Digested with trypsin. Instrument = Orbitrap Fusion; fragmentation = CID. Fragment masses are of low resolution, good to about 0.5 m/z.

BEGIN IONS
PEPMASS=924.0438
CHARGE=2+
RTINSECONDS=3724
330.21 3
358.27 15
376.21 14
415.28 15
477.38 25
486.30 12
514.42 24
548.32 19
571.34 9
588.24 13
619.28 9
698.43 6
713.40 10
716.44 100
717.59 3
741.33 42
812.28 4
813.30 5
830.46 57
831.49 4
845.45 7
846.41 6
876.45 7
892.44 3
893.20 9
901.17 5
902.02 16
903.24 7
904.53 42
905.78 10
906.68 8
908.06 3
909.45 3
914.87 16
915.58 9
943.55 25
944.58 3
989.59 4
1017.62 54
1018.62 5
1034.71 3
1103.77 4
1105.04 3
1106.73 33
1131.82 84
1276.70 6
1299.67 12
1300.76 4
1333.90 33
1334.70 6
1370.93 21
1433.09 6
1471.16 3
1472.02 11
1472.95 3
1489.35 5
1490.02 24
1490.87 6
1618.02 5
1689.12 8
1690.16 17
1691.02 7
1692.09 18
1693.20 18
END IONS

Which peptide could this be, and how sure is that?
1. (tmt)-QGVGK(ac)YINPAATK(tmt) 0.99

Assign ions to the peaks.
330.21 -> a1; 358.27 -> b1; 376.21 -> y1; 415.28 -> b2; 477.38 -> y2; 486.30 -> a3; 514.42 -> b3; 548.32 -> y3; 571.34 -> b4; 619.28 -> y4; 698.43 -> y5-H2O; 713.40 -> a5; 716.44 -> y5; 717.59 -> y5 iso1; 741.33 -> b5; 830.46 -> y6; 831.49 -> y6 iso1; 876.45 -> a6; 904.53 -> b6; 914.87 -> parent-H2O++; 943.55 -> y7; 944.58 -> y7 iso1; 989.59 -> a7; 1017.62 -> b7; 1018.62 -> b7 iso1; 1103.77 -> a8; 1106.73 -> y8; 1131.82 -> b8; 1276.70 -> y9; 1299.67 -> b10; 1300.76 -> b10 iso1; 1333.90 -> y10; 1334.70 -> y10 iso1; 1370.93 -> b11; 1472.02 -> b12 or y12-H2O; 1490.02 -> y12; 1490.87 -> y12 iso1

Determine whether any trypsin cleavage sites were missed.
It has none.

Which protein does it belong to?
RING-type E3 ubiquitin-protein ligase PPIL2 (PPIL2, Q13356), residues 478 to 490.

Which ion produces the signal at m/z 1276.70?
The signal at m/z 1276.70 is annotated y9: the last 9 residues (KYINPAATK), charge 1+.